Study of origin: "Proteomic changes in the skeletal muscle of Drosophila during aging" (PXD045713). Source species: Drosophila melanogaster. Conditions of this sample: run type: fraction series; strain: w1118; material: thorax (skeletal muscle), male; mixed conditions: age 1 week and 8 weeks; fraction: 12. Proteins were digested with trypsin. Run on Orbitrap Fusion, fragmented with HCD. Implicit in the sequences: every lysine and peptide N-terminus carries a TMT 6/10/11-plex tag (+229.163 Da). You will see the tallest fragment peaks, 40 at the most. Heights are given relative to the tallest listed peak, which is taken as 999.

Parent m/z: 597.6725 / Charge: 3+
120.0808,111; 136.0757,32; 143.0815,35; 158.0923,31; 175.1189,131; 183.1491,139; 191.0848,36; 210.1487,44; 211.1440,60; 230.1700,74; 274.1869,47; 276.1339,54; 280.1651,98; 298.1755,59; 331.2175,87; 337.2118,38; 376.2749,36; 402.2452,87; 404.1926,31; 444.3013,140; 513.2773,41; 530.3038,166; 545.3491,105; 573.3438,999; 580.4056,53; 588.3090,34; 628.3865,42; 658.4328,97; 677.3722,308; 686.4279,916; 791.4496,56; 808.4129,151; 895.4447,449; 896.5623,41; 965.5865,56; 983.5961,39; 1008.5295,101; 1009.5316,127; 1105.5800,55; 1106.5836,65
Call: TLELPLSMFQQVR [99%]
Formula: C78[13C]4H136N19[15N]O22S
Calculated mass: 1789.9963 Da
Mass error: -0.4 ppm
Intensity explained: 92%
Bond coverage: 12 of 12
Protein: COMM domain-containing protein 5 (LSm-4, Q8MQV6)
Protein positions: 173-185
Neutral mass: 1789.996 Da
Matched peaks: F immonium 120.08, y1-17 158.09, y1 175.12, int LP-28 183.15, int LP 211.14, tag ion 230.17, y2 274.19, int FQ 276.13, int PLS-18 280.17, int PLS 298.18, b1 331.22, y3 402.25, int FQQ 404.19, b2 444.30, y4-17 513.28, y4 530.30, a3 545.35, b3 573.34, a4 658.43, y5 677.37, b4 686.43, y6 808.41, y7 895.44, b6 896.56, b7-18 965.59, b7 983.60, y8 1008.53, y8 isotope 1009.53, y9 1105.58, y9 isotope 1106.58